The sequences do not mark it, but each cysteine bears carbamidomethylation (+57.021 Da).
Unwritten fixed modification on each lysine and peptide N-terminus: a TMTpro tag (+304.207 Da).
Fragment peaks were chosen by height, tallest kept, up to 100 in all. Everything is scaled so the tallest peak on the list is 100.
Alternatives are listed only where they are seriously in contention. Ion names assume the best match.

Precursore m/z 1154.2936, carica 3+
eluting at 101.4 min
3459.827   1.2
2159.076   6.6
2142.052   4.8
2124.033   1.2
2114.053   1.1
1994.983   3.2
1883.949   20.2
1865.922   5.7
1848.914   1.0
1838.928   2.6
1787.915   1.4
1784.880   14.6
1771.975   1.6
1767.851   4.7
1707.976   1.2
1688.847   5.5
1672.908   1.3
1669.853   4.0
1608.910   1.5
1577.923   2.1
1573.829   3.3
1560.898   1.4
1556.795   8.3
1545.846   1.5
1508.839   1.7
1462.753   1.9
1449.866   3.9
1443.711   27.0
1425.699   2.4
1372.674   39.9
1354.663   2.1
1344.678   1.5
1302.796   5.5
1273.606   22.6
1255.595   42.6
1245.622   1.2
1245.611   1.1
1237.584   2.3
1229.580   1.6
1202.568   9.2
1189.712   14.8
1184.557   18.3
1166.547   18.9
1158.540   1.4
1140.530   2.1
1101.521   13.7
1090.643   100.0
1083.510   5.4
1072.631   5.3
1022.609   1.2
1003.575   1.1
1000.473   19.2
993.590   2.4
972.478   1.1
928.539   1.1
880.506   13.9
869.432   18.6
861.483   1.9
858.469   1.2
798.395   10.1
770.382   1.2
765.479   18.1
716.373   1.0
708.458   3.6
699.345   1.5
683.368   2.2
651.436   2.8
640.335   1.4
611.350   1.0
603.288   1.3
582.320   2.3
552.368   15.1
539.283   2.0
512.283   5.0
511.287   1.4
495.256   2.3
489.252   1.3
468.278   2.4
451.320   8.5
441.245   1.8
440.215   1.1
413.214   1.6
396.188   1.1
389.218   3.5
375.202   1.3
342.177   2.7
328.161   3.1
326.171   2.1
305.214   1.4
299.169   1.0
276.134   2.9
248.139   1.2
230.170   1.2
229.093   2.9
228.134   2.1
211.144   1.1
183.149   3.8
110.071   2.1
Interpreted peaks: 1090.64 [y8], 1255.60 [b9-H2O], 1372.67 [b10], 1443.71 [b11], 1273.61 [b9], 1883.95 [b15], 1000.47 [b6], 869.43 [b5], 1184.56 [b8-H2O], 765.48 [y5], 552.37 [y2], 1189.71 [y9], 1784.88 [b14], 880.51 [y6], 1101.52 [b7], 798.40 [b4], 1202.57 [b8], 451.32 [y1], 1556.80 [b12], 2159.08 [b17], 1302.80 [y10], 1083.51 [b7-H2O], 1072.63 [y8-H2O], 2142.05 [b17-NH3], 1767.85 [b14-NH3], 1449.87 [y11], 183.15 [PI-CO internal], 708.46 [y4], 389.22 [QFL internal], 1994.98 [b16-NH3], 328.16 [NNV internal], 229.09 [NN internal], 276.13 [QF internal], 651.44 [y3], 342.18 [LNN internal], 993.59 [y7], 1425.70 [b11-H2O], 468.28 [b1], 582.32 [b2], 683.37 [b3], 326.17 [PID internal], 228.13 [LN internal], 1354.66 [b10-H2O], 1577.92 [y12], 539.28 [PIDGGV internal], 441.25 [LNNV internal], 413.21 [ALNN internal], 1344.68 [a10], 305.21 [whole tag], 1560.90 [y12-NH3], 375.20 [VQF internal], 248.14 [QF-CO internal], 440.22 [PIDGG internal], 211.14 [PI internal], 1245.61 [a9], 972.48 [a6], 299.17 [ALN internal]
Suggested sequence: YNTDAMTTAVALNNVQFLVPIDGGVTK, 0.99
Monoisotopic mass: 3459.8569 Da
Intensity explained: 85%
Bond coverage: 25 of 26
Precursor neutral mass: 3459.859 Da
Stretches of unproven order: none

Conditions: The biological material was derived from Rattus norvegicus. Protein digestion was performed with trypsin. Tandem mass spectra were obtained on Q Exactive HF.